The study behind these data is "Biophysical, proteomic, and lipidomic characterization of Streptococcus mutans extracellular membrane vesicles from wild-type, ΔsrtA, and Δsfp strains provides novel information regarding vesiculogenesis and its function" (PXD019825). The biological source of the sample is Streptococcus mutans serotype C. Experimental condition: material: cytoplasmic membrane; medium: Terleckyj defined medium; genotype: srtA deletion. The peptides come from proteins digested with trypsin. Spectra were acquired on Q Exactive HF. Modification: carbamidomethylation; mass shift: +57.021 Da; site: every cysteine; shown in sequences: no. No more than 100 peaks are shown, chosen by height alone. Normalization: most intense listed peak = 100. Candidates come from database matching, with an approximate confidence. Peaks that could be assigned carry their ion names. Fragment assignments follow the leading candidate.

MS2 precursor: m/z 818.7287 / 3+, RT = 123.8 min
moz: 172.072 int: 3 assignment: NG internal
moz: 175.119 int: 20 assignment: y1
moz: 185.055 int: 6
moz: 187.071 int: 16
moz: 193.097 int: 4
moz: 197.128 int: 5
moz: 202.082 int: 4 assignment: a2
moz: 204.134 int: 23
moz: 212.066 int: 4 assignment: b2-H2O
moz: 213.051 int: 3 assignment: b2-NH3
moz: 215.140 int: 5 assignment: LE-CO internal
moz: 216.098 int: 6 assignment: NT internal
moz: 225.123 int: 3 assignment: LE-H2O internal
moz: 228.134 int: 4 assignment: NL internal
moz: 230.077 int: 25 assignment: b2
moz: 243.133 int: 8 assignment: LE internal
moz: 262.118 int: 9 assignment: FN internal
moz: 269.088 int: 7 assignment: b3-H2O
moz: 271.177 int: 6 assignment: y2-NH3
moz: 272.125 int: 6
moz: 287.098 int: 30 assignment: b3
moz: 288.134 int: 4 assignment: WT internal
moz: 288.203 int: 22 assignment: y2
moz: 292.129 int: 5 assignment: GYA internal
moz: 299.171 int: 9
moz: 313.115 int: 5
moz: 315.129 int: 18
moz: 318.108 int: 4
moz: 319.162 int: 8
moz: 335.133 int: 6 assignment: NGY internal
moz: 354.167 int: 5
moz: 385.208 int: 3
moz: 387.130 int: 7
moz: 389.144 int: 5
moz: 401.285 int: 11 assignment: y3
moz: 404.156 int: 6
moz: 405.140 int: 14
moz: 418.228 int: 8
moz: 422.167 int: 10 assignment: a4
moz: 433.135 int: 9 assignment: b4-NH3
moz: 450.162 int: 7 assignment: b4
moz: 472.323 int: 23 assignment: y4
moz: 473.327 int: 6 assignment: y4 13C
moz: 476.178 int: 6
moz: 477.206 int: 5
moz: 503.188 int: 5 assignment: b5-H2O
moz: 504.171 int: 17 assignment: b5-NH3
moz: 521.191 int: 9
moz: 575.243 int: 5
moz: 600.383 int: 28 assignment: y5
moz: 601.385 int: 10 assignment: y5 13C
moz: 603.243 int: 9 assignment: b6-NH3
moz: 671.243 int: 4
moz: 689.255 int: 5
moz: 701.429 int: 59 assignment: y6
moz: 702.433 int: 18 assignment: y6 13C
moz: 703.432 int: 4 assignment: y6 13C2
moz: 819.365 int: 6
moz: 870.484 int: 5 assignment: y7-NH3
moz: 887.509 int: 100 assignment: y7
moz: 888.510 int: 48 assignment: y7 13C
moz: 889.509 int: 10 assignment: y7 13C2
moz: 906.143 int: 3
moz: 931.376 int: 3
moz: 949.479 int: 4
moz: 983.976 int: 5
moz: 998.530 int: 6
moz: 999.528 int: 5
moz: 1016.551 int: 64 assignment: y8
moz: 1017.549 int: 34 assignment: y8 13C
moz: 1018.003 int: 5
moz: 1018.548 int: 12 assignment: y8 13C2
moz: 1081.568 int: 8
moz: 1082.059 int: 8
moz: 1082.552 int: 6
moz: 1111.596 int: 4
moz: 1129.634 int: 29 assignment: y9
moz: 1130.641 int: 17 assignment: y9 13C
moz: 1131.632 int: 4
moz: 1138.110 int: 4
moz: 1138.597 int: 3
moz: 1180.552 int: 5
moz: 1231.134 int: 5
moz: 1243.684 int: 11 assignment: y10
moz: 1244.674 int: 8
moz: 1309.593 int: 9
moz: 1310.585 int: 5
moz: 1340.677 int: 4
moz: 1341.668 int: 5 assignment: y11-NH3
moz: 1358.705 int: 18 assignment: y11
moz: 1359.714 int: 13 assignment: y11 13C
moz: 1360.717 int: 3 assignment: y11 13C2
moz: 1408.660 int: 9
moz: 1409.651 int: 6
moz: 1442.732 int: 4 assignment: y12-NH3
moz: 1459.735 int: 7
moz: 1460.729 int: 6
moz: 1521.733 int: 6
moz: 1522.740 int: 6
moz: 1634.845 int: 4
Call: DNGYAVGGFNTN(deam)NLEWTQAILR, 80%; or DNGYAVGGFNTNN(deam)LEWTQAILR, 15%
The site of the modification is ambiguous.
From protein: Fructose-bisphosphate aldolase (IGS65_008215, A0AAX1K1L9)
Residues: 15-36
Protein's organism: Streptococcus mutans
Measured neutral mass: 2453.164 Da